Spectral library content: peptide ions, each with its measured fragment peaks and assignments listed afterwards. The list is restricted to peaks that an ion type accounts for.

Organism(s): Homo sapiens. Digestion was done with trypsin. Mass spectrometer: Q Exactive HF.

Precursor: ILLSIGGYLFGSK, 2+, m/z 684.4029
136.076,7 [imm Y];173.129,5 [int. LS-CO];199.181,100 [a2];201.124,7 [int. LS];227.176,81 [b2];234.145,3 [y2];291.167,16 [y3];296.197,26 [int. LLS-H2O];314.208,7 [int. LLS];340.261,4 [b3]
391.200,5 [int. IGGY];409.282,13 [b4-H2O];438.236,34 [y4];551.319,19 [y5];771.407,8 [y7];828.427,43 [y8];941.509,15 [y9];1028.546,28 [y10];1141.629,28 [y11]
Chance of being right: 99%

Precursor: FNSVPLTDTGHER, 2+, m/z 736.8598
110.072,3 [imm H];120.081,18 [imm F];175.119,3 [y1];245.092,4 [b2-NH3];262.119,28 [b2];331.140,47 [b3-H2O];349.150,23 [b3];430.207,7 [b4-H2O];513.256,10 [y9++];599.291,18 [y5]
714.315,2 [y6];815.364,8 [y7];928.447,3 [y8];1025.501,100 [y9]
Chance of being right: 99%